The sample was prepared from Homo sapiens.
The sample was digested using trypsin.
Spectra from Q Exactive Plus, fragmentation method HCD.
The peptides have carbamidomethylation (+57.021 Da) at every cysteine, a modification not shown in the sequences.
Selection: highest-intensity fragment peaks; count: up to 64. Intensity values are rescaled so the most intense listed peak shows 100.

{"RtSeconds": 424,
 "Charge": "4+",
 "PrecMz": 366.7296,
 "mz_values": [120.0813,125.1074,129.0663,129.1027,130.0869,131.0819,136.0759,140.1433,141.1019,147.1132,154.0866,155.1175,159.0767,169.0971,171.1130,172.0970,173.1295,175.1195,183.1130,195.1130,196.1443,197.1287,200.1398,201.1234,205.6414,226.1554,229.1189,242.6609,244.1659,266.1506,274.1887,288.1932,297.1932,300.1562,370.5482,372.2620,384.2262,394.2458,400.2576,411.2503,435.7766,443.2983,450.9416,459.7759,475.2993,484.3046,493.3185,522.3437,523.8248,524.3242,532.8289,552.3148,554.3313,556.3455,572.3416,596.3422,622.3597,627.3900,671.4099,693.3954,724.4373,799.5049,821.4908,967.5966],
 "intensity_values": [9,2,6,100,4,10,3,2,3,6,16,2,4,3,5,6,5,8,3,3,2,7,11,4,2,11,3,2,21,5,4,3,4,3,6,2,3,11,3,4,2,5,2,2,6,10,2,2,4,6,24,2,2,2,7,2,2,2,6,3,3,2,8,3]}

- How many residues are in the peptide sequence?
  A total of 14 residues.

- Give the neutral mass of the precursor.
  Result 1462.889 Da; calc: (m/z − 1.00728) × 4.

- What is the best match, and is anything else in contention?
  LSAKPPAKVEAKPK (prob. 99%)

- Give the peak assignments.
  129.1027: y1-H2O
130.0869: y1-NH3
147.1132: y1
173.1295: a2
183.1130: b2-H2O
201.1234: b2
226.1554: y2-H2O
244.1659: y2
266.1506: int PPA
297.1932: int AKP
300.1562: int VEA
372.2620: y3
384.2262: int SAKP
394.2458: int AKPP
400.2576: b4
435.7766: y8 2+
443.2983: y4
450.9416: y13 3+
475.2993: y9-H2O 2+
484.3046: y9 2+
493.3185: int PPAKV
523.8248: y10-H2O 2+
532.8289: y10 2+
554.3313: y5-H2O
572.3416: y5
596.3422: int PAKVEA
622.3597: int PPAKVE
671.4099: y6
799.5049: y7
967.5966: y9

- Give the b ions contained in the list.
  b2 and b4.

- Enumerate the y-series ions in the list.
  y1, y2, y3, y4, y5, y6, y7, y8, y9, y10 and y13.

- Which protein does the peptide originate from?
  Non-histone chromosomal protein HMG-14 (HMGN1, P05114), residues 24 to 37.